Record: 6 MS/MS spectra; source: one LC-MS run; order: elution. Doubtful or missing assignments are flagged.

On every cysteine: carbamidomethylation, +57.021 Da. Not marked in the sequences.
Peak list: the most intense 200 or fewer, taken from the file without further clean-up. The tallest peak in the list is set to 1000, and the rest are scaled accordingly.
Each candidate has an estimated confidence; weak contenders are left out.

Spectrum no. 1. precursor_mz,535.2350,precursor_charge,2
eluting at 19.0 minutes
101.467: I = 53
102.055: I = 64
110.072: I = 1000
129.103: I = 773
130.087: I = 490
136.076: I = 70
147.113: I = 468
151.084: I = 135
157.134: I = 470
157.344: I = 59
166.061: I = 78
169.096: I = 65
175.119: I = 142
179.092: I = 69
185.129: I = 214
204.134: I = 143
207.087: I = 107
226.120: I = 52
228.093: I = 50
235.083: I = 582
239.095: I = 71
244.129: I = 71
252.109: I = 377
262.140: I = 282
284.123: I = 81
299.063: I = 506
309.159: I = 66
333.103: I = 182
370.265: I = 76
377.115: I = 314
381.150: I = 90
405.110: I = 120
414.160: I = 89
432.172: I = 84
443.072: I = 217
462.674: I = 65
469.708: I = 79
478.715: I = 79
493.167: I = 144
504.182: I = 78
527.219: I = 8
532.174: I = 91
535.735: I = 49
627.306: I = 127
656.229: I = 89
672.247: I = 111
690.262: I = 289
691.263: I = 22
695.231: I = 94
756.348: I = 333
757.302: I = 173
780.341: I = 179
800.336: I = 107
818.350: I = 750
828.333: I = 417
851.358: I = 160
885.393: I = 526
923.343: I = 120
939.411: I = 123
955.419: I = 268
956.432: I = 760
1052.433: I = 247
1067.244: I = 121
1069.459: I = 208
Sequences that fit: {"NHEEYLDK and a sodium ion in place of a proton (+21.982 Da), position not fixed by the fragments": 0.90}
Fragment matches: 110.072 = imm. H, 129.103 = y1-H2O, 818.350 = y6, 235.083 = b2-NH3, 130.087 = y1-NH3, 147.113 = y1, 252.109 = b2, 262.140 = y2, 955.419 = y7, 1069.459 = p, 923.343 = b7, 800.336 = y6-H2O, 695.231 = b5, 532.174 = b4, 381.150 = b3, 504.182 = a4, 244.129 = y2-H2O, 136.076 = imm. Y, 102.055 = imm. E

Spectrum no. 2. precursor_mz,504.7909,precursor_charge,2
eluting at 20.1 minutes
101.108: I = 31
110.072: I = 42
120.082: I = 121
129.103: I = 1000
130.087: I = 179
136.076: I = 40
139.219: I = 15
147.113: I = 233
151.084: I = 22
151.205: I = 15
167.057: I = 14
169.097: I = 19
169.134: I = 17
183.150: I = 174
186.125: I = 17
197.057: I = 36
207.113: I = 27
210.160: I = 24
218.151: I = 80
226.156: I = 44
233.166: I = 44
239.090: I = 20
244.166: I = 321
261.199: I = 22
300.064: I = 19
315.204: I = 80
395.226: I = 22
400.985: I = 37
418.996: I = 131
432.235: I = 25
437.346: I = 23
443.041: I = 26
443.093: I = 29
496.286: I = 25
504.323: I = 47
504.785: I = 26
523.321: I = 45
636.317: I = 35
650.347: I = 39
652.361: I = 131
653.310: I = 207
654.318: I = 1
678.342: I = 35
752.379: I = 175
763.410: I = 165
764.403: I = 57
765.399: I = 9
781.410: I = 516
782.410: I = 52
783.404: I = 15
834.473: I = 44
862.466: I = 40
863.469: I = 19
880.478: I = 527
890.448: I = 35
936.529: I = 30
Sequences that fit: {"KVEEAVIAK plus a sodium ion in place of a proton (+21.982 Da), site not determined": 0.90}
Fragment matches: 129.103 = y1-H2O, 880.478 = y8, 781.410 = y7, 147.113 = y1, 130.087 = y1-NH3, 652.361 = y6, 218.151 = y2, 782.410 = y7 13C, 834.473 = a8, 862.466 = b8, 650.347 = a6, 678.342 = b6, 101.108 = a1, 210.160 = b2-H2O, 863.469 = b8 13C

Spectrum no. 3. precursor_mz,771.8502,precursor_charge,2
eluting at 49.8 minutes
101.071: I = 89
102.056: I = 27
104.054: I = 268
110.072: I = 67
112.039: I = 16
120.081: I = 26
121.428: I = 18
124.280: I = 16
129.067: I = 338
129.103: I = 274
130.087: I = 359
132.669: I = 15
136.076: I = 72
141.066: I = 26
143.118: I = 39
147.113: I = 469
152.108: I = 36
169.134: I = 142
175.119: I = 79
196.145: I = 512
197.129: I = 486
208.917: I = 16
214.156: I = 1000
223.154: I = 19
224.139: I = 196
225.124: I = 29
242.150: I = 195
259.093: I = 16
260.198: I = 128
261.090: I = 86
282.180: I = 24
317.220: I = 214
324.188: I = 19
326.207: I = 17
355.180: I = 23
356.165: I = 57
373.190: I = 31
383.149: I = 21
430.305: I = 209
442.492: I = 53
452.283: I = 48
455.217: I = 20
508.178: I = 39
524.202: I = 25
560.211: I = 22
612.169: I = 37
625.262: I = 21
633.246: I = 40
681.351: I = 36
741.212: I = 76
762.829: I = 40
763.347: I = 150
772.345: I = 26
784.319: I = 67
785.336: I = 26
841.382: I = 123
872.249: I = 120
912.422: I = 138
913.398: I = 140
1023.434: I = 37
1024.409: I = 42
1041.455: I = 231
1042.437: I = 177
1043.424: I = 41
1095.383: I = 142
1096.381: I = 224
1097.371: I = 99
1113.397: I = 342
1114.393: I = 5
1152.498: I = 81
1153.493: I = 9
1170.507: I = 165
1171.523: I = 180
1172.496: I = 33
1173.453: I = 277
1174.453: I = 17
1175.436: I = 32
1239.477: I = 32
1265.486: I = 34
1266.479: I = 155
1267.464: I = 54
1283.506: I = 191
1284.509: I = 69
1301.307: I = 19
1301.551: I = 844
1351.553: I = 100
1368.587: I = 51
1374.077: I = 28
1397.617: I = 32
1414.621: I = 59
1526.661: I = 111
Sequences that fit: {"QIMEEACNDLGLK with a sodium ion in place of a proton (+21.982 Da); the site is not settled": 0.90}
Fragment matches: 214.156 = a2, 1301.551 = y11, 147.113 = y1, 130.087 = y1-NH3, 1113.397 = b9, 129.103 = y1-H2O, 104.054 = imm. M, 1041.455 = y9, 1096.381 = b9-NH3, 317.220 = y3, 430.305 = y4, 224.139 = b2-H2O, 242.150 = b2, 1283.506 = b11, 1170.507 = y10, 1266.479 = b11-NH3, 763.347 = p-NH3++, 1095.383 = b9-H2O, 912.422 = y8, 260.198 = y2, 841.382 = y7, 101.071 = a1, 261.090 = ME internal, 1152.498 = y10-H2O, 1284.509 = b11 13C, 1414.621 = y12, 356.165 = b3-NH3, 762.829 = p-H2O++, 1023.434 = y9-H2O, 681.351 = y6, 1265.486 = b11-H2O, 1397.617 = y12-NH3, 373.190 = b3, 225.124 = b2-NH3, 102.056 = imm. E, 355.180 = b3-H2O, 259.093 = EE internal, 1153.493 = y10-H2O 13C, 1114.393 = b9 13C

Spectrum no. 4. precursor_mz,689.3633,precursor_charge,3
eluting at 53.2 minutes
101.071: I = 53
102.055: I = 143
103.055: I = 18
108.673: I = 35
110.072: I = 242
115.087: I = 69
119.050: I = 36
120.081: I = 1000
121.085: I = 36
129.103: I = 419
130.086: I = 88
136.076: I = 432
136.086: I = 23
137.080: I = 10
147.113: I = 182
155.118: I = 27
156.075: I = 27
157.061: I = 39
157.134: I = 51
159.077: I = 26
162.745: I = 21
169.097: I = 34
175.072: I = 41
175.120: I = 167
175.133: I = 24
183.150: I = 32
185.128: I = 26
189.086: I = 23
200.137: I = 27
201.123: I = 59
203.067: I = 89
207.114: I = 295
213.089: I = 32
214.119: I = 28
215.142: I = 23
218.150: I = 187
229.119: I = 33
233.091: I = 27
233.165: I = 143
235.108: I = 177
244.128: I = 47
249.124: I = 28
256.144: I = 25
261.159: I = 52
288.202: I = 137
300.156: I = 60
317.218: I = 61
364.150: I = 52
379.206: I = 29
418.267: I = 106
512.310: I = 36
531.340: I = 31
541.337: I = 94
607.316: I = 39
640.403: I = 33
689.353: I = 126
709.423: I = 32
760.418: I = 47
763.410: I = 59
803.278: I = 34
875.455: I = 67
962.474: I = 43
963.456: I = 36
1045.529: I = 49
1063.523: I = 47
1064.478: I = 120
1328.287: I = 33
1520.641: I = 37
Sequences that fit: {"KDIALVSFETSDNN[Deamidated]ITVAK": 0.55, "KDIALVSFETSDN[Deamidated]NITVAK": 0.45}
Fragment matches (first sequence): 120.081 = imm. F, 129.103 = y1-H2O, 218.150 = y2, 147.113 = y1, 102.055 = imm. E, 418.267 = y4, 541.337 = b5, 130.086 = y1-NH3, 875.455 = y8, 317.218 = y3, 300.156 = DIA internal, 201.123 = y2-NH3, 364.150 = SFE internal, 1045.529 = y10-H2O, 244.128 = b2, 760.418 = y7, 1063.523 = y10, 962.474 = y9, 121.085 = imm. F 13C, 640.403 = b6, 709.423 = b7-H2O, 531.340 = y5, 200.137 = y2-H2O

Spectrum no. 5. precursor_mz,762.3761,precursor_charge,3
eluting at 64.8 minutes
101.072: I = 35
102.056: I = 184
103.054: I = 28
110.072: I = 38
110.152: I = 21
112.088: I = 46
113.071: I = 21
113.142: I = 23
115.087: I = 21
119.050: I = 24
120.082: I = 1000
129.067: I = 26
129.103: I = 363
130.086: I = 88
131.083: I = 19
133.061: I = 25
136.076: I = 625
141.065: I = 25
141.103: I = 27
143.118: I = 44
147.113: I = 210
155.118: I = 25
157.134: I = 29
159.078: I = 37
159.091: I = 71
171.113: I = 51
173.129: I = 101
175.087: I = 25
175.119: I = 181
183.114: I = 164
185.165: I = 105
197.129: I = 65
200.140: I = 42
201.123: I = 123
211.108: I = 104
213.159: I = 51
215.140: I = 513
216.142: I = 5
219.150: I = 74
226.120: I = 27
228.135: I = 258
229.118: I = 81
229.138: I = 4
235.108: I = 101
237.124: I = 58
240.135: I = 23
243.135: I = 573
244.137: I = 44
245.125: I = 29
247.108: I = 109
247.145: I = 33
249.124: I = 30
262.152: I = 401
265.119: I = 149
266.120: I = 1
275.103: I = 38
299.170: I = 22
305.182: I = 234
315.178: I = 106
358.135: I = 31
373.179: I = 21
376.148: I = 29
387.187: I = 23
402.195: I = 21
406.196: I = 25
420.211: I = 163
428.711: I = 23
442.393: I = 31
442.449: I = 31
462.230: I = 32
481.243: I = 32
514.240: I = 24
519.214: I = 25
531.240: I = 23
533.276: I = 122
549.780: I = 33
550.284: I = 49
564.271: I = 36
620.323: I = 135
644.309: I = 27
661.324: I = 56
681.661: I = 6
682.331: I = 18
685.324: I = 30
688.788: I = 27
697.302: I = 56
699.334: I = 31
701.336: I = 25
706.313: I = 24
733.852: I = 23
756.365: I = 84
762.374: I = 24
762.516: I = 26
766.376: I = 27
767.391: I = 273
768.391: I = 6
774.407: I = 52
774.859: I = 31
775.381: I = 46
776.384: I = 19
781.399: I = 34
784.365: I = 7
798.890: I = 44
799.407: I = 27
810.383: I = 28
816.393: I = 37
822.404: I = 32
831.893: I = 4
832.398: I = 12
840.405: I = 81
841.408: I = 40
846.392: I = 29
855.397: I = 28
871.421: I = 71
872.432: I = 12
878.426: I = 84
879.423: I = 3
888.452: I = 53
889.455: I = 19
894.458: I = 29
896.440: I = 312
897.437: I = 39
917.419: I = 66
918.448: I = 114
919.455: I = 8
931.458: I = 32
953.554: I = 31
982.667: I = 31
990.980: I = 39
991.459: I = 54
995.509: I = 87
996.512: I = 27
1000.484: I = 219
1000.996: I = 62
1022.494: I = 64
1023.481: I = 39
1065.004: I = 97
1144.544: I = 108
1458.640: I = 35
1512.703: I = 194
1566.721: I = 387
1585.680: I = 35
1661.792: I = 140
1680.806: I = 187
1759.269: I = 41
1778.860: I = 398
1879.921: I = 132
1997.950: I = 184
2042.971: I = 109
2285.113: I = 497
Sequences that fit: {"LEYTVIGVNVAAENLQAAESR with a calcium ion in place of two protons (+37.947 Da) (unlocalised)": 0.90}
Fragment matches: 136.076 = imm. Y, 243.135 = b2, 215.140 = a2, 2285.113 = p, 262.152 = y2, 1778.860 = y17, 1566.721 = y15, 102.056 = imm. E, 175.119 = y1, 1661.792 = y16-H2O, 1879.921 = y18, 533.276 = y5, 2042.971 = y19, 756.365 = p-H2O+++, 840.405 = y16++, 871.421 = y8-NH3, 697.302 = y13-NH3++, 661.324 = y6, 888.452 = y8, 774.407 = y7, 112.088 = imm. R-NH3, 244.137 = b2 13C, 101.072 = imm. Q, 462.230 = y4, 931.458 = y18-H2O++, 774.859 = y15-H2O++, 245.125 = y2-NH3, 644.309 = y6-NH3, 519.214 = y9-H2O++, 406.196 = b3, 762.374 = p+++, 373.179 = y3-H2O, 889.455 = y8 13C, 872.432 = y8-NH3 13C, 216.142 = a2 13C, 831.893 = y16-NH3++

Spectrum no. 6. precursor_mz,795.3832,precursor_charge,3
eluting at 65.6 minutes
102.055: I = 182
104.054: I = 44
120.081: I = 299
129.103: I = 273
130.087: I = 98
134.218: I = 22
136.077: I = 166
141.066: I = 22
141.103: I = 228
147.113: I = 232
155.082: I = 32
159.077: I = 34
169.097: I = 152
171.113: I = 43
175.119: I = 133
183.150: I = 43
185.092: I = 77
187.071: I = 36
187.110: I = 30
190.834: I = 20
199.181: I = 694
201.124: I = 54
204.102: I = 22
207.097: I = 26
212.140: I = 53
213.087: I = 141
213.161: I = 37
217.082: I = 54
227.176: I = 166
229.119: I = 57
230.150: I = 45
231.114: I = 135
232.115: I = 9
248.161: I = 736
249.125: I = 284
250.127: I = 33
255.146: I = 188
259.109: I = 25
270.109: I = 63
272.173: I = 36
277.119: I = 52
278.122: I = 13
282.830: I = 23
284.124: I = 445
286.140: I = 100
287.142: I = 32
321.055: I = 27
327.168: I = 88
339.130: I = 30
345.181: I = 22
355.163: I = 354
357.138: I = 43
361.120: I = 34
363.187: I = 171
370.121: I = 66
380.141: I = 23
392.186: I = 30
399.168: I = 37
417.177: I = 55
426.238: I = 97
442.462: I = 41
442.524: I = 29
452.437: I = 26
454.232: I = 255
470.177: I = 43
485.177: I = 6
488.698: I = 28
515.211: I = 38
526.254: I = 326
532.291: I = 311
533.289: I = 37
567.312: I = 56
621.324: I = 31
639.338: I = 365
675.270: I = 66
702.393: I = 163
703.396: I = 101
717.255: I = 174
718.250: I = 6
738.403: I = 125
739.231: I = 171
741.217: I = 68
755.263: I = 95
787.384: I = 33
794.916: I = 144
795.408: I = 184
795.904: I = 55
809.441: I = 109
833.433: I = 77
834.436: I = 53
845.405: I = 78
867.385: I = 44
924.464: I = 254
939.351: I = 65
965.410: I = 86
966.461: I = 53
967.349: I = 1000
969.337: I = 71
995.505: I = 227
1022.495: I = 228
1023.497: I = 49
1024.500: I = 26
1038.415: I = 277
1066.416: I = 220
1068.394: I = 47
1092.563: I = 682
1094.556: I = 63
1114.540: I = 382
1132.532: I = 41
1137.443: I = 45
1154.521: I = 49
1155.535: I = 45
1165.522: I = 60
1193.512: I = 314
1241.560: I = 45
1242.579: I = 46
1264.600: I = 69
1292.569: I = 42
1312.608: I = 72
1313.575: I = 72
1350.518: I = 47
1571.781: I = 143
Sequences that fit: {"LLPDGSMGGDVEVPADAVLYDTK, carrying a sodium ion in place of a proton (+21.982 Da) at an undetermined site": 0.90}
Fragment matches: 248.161 = y2, 199.181 = a2, 1092.563 = y10, 284.124 = PAD internal, 639.338 = y5, 355.163 = PADA internal, 526.254 = y4, 1193.512 = b12, 129.103 = y1-H2O, 454.232 = y8-NH3++, 924.464 = y8, 147.113 = y1, 995.505 = y9, 102.055 = imm. E, 363.187 = y3, 136.077 = imm. Y, 227.176 = b2, 738.403 = y6, 809.441 = y7, 286.140 = DAV internal, 130.087 = y1-NH3, 965.410 = b10, 1165.522 = a12, 567.312 = PADAVL internal, 230.150 = y2-H2O, 104.054 = imm. M, 1292.569 = b13, 361.120 = MGGD internal, 787.384 = y15-H2O++, 287.142 = DAV internal 13C, 621.324 = y5-H2O, 345.181 = y3-H2O

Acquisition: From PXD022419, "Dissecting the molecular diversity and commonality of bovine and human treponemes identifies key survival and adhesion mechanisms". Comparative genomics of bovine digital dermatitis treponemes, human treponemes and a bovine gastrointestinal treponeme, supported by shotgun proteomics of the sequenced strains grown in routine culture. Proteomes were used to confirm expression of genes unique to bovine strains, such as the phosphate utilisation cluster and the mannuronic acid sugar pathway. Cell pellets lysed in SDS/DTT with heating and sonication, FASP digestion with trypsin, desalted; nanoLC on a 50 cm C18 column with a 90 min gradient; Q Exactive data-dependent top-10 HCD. The protease here was trypsin. Instrument | Q Exactive.